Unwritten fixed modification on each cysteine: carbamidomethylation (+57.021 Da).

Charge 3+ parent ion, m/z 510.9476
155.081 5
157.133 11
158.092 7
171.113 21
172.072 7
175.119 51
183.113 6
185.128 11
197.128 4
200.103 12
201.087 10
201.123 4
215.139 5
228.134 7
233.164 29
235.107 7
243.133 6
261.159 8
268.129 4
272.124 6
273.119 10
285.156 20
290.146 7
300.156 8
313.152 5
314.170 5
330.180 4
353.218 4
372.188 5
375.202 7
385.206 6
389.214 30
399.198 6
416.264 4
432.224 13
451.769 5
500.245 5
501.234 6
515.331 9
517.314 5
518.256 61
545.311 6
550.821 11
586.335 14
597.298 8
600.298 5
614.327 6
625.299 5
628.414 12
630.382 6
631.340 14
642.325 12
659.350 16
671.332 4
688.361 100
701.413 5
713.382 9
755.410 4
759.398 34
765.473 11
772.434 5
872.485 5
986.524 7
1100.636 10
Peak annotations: y_6 = 688.361, y_4 = 518.256, y_1 = 175.119, y_7 = 759.398, y_3 = 389.214, a_2 = 233.164, internal GL = 171.113, internal ING = 285.156, b_6 = 659.350, y_5 = 631.340, b_4 = 432.224, b_6-NH3 = 642.325, internal LA = 185.128, internal LA-CO = 157.133, y_2-NH3 = 273.119, b_2 = 261.159, internal GIE = 300.156, y_1-NH3 = 158.092, internal NG = 172.072, y_2 = 290.146, internal IN = 228.134, b_3 = 375.202, y_9 = 986.524, b_5 = 545.311, y_4-NH3 = 501.234, internal NGLN = 399.198, internal IE = 243.133, b_7 = 772.434, y_4-H2O = 500.245, y_3-NH3 = 372.188, a_5 = 517.314, internal IE-CO = 215.139, y_8 = 872.485, y_6-NH3 = 671.332, b_7-NH3 = 755.410
Shortlist:
#1 FINGLNLAGIEVDR | 0.99
Formula: C68H111N19O21
Calculated monoisotopic mass: 1529.8202 Da
Matched intensity: 73%
Bond coverage: 12 of 13
Residues the ladder does not order: F1-I2
Apparently also in the isolation window: VKGDAEILAAIEAVK (3+), giving b_6 = 600.298, y_6 = 630.382, y_7 = 701.413, b_7 = 713.382

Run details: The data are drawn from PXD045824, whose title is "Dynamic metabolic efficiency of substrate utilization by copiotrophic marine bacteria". Species in the dataset: Alteromonas macleodii and Ruegeria pomeroyi DSS-3. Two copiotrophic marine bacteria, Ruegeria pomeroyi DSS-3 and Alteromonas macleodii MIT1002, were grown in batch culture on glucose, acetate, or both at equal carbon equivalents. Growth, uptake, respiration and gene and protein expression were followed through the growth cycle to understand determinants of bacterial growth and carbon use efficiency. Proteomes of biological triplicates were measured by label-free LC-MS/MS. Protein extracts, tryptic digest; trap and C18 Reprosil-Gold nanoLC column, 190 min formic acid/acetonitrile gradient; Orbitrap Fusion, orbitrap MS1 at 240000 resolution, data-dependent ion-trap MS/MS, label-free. Sample conditions: strain: DSS-3; material: cells; medium: acetate. Digestion was done with trypsin. Instrument | Orbitrap Fusion.